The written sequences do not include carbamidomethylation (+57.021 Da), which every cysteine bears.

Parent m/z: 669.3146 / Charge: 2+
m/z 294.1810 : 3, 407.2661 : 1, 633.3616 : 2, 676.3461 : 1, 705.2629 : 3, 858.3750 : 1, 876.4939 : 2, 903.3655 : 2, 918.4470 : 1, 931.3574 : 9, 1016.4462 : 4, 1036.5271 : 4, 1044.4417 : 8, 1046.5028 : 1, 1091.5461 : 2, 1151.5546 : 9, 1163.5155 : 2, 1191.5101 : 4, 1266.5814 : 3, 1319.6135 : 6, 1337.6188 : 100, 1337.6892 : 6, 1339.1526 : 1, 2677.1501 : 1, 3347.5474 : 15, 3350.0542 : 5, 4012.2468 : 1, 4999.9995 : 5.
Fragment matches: y2 = 294.18, y3 = 407.27, y5 = 633.36, b6 = 705.26, y7 = 876.49, a8 = 903.37, b8 = 931.36, a9 = 1016.45, y8 = 1036.53, b9 = 1044.44, y9 = 1151.55, a10 = 1163.52, b10 = 1191.51, y10 = 1266.58, prec = 1337.62
Ranked matches:
1) ADDCSRPEIFK (confidence 0.80)
2) ADDCSRPELFK (confidence 0.20)
Precursor neutral mass: 1336.615 Da

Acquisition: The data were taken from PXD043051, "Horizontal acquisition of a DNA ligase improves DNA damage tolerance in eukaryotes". This sample is of Adineta vaga origin. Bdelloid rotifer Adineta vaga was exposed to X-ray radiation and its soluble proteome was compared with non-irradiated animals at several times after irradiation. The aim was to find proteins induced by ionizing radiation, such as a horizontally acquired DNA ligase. Conditions of this sample: material: whole animal soluble protein extract. Enzyme: trypsin. The instrument was timsTOF Pro.